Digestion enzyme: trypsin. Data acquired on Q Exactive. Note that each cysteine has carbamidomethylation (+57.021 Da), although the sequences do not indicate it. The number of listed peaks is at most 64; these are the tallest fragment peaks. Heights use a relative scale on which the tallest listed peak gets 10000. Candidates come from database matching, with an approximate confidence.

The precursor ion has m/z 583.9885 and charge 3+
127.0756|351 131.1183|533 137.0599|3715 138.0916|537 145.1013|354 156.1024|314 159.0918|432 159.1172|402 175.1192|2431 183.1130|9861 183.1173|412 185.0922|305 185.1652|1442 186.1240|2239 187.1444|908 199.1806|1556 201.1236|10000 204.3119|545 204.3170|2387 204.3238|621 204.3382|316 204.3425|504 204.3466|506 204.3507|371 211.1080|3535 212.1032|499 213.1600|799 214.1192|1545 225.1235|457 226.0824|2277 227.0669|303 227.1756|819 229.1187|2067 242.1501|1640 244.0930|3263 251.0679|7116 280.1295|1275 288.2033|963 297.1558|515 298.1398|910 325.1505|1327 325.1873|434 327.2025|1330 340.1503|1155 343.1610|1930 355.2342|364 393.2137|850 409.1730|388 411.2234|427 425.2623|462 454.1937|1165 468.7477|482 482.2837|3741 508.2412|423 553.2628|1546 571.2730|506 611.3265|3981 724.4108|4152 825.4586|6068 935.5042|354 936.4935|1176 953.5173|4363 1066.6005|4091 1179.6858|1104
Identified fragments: y_1 = 175.12, y_2 = 288.20, y_3 = 425.26, y_4 = 482.28, y_5 = 611.33, y_6 = 724.41, y_7 = 825.46, y_8 = 953.52, y_9 = 1066.60, y_10 = 1179.69, b_2 = 229.12, b_5 = 571.27, y_8-H2O = 935.50, y_8-NH3 = 936.49, y_8-NH3^2 = 468.75, b_2-H2O = 211.11, b_3-H2O = 340.15, b_4-H2O = 454.19, b_5-H2O = 553.26, a_2 = 201.12, int. VI-CO = 185.17, int. NV-CO = 186.12, int. IL-CO = 199.18, int. VI = 213.16, int. NV = 214.12, int. EN-H2O = 226.08, int. IL = 227.18, int. LQ = 242.15, int. EN = 244.09, int. VEN-H2O = 325.15, int. NVI = 327.20, int. VEN = 343.16, int. ILQ = 355.23
Sequences that fit: {"EVENVILQTLEGHLR": "99%"}
Chemical formula: C76H128N22O25
Intensity explained: 67%
Backbone bonds with an ion: 11 of 14
Measured neutral mass: 1748.944 Da
Termini: one end was not made by the enzyme